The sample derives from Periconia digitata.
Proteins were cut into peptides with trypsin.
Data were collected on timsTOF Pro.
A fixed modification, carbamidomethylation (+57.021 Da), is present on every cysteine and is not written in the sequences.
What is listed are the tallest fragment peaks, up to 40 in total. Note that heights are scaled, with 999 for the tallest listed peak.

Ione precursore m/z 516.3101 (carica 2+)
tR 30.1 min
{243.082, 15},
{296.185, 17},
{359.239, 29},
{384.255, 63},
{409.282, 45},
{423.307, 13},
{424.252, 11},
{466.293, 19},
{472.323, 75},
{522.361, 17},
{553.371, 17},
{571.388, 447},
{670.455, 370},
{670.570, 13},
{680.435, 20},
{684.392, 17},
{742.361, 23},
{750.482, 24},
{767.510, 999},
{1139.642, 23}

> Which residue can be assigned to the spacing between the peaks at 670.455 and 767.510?
A gap of 97.055 fits proline (P), residue mass 97.053.

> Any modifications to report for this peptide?
No.

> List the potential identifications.
TYPVVLLAR
Certainty: almost certain, 99%
Could also be: none

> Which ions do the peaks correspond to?
y3+ (359.24) | y7++ (384.26) | y4+ (472.32) | internal PVVLL (522.36) | y5+ (571.39) | y6+ (670.46) | y7-NH3+ (750.48) | y7+ (767.51)

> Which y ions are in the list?
y3, y4, y5, y6 and y7.

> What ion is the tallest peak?
The m/z 767.510 peak is y7+, meaning the last 7 residues (PVVLLAR), charge 1+.